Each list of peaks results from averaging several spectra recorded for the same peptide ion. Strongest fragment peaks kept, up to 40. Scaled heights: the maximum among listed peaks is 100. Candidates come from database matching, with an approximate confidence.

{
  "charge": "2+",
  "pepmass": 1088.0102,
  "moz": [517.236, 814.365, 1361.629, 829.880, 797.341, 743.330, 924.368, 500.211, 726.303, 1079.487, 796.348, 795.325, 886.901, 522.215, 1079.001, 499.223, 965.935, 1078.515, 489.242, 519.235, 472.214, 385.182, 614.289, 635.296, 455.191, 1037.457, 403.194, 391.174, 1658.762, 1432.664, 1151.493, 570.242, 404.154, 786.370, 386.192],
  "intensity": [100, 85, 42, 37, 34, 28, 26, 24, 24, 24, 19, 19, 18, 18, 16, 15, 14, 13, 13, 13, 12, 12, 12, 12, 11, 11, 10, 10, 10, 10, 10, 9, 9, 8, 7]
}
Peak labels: [(391.17, "y3 +DEK"), (522.22, "y4 +M"), (635.30, "y5 +L"), (795.33, "y6 +C[Carbamidomethyl]"), (924.37, "y7 +E"), (1037.46, "y8 +I"), (1151.49, "y9 +N"), (1361.63, "y11 +PL"), (1432.66, "y12 +A"), (1658.76, "y14 +PE"), (829.88, "y14(2+)"), (886.90, "y15(2+) +N"), (965.94, "y17(2+) +SA"), (403.19, "b4"), (517.24, "b5 +N"), (614.29, "b6 +P"), (743.33, "b7 +E"), (814.37, "b8 +A"), (385.18, "b4-H2O"), (499.22, "b5-H2O"), (500.21, "b5-NH3"), (726.30, "b7-NH3"), (796.35, "b8-H2O"), (797.34, "b8-NH3"), (489.24, "a5"), (786.37, "a8"), (1079.00, "p-H2O(2+)"), (1079.49, "p-NH3(2+)"), (386.19, "int(LSAN)")]
Top candidate: MLSANPEAPLNIEC[Carbamidomethyl]LMDEK (99%)
Modifications: carbamidomethylation on C14; Elemental formula: C91H151N23O32S3; Matched intensity: 91%

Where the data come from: The sample originates from Zea mays. Precursors were fragmented using CID.